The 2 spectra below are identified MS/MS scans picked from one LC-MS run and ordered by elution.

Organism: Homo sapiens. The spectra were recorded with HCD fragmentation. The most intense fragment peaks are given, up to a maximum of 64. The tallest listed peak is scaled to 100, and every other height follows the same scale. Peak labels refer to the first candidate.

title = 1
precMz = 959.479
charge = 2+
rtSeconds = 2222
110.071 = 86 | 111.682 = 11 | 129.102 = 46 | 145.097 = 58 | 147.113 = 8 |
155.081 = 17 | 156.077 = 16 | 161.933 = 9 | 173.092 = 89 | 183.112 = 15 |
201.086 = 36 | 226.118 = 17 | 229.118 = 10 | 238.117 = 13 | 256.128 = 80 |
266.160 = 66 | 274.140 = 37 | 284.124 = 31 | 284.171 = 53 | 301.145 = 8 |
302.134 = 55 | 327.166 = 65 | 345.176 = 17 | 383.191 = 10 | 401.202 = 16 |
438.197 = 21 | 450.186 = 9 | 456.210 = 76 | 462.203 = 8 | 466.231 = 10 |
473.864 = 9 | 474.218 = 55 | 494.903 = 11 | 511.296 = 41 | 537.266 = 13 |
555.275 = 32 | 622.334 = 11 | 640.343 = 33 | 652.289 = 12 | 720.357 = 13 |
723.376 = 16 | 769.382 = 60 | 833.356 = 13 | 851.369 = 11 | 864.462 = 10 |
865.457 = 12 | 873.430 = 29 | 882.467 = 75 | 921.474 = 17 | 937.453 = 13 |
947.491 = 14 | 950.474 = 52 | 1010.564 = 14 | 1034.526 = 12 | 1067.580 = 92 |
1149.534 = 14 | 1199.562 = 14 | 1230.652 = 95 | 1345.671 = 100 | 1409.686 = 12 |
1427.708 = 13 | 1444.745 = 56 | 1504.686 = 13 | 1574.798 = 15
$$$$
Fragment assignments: y1 +K = 147.113, y2 +H = 284.171, y4 +NL = 511.296, y5 +E = 640.343, y6 +E = 769.382, y7 +L = 882.467, y8 +K = 1010.564, y9 +G = 1067.580, y10 +Y = 1230.652, y11 +D = 1345.671, y12 +V = 1444.745, y15²⁺ +TAE = 873.430, b2 +TA = 173.092, b3 +T = 274.140, b4 +A = 345.176, b5 +E = 474.218, b8 +VDY = 851.369, y1-H2O = 129.102, y2-H2O = 266.160, y5-H2O = 622.334, y7-H2O = 864.462, y12-NH3 = 1427.708, b2-H2O = 155.081, b3-H2O = 256.128, b4-H2O = 327.166, b5-H2O = 456.210, b6-H2O = 555.275, b8-H2O = 833.356, b14-NH3 = 1504.686, a2 = 145.097, precursor-H2O²⁺ = 950.474, internal AE = 201.086, internal EV = 229.118, internal TAE-H2O = 284.124, internal TAE = 302.134, internal TAEV = 401.202, immonium H = 110.071
Leading candidate: TATAEVDYGKLEENLHK
Estimated confidence: 0.99

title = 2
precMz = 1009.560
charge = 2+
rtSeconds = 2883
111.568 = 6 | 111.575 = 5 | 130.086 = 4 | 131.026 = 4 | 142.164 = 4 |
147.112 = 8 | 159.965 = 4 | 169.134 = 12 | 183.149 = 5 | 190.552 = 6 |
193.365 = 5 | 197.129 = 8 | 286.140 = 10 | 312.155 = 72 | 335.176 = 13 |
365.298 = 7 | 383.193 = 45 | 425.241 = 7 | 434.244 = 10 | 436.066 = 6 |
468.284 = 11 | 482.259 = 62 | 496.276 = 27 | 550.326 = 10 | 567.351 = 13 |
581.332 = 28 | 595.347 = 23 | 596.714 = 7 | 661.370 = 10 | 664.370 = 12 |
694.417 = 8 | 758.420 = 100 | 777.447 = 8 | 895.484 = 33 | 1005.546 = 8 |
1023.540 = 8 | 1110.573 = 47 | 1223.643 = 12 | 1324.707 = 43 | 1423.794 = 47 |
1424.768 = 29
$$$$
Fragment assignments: y1 +K = 147.112, y3 +GM = 335.176, y4 +V = 434.244, y6 +NI = 661.370, y7 +P = 758.420, y8 +H = 895.484, y9 +Q = 1023.540, y10 +S = 1110.573, y11 +L = 1223.643, y12 +T = 1324.707, y13 +V = 1423.794, b4 = 425.241, b5 +A = 496.276, b6 +V = 595.347, b7 +V = 694.417, y1-NH3 = 130.086, b8-H2O = 777.447, a2 = 183.149, a5 = 468.284, a6 = 567.351, internal PV-CO = 169.134, internal PV = 197.129, internal VDA = 286.140, internal PVD = 312.155, internal PVDA = 383.193, internal PVDAV = 482.259, internal PVDAVV = 581.332
Leading candidate: LPVDAVVTLSQHPNIVGMK
Estimated confidence: 0.99